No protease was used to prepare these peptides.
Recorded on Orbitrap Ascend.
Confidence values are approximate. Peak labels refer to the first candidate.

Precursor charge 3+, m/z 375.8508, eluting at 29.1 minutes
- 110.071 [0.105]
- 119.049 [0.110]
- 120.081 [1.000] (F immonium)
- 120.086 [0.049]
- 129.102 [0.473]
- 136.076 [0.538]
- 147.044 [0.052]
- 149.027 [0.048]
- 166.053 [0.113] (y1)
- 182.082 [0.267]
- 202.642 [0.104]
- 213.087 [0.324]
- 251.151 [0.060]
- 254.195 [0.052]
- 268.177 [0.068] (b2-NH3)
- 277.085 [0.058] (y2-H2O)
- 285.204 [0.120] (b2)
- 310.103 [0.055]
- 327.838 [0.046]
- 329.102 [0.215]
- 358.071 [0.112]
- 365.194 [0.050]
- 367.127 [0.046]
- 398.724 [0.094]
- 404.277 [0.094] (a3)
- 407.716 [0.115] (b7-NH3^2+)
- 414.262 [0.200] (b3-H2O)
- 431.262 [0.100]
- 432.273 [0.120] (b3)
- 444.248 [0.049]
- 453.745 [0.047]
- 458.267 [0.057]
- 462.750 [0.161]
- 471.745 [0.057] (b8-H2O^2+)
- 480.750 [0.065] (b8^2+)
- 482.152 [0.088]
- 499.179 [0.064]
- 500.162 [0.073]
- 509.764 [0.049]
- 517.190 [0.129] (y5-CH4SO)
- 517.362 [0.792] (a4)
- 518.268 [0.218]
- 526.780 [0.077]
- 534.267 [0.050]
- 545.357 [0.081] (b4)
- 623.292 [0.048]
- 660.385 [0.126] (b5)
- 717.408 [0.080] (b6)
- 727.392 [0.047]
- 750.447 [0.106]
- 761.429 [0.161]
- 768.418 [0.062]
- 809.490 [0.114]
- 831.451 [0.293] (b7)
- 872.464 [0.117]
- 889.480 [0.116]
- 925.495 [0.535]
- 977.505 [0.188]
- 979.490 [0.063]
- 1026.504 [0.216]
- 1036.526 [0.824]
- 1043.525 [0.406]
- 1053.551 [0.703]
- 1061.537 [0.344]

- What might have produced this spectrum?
  1. RKFLDGNEM(+15.99), probability 0.99

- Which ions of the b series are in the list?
  b2, b3, b4, b5, b6, b7 and b8.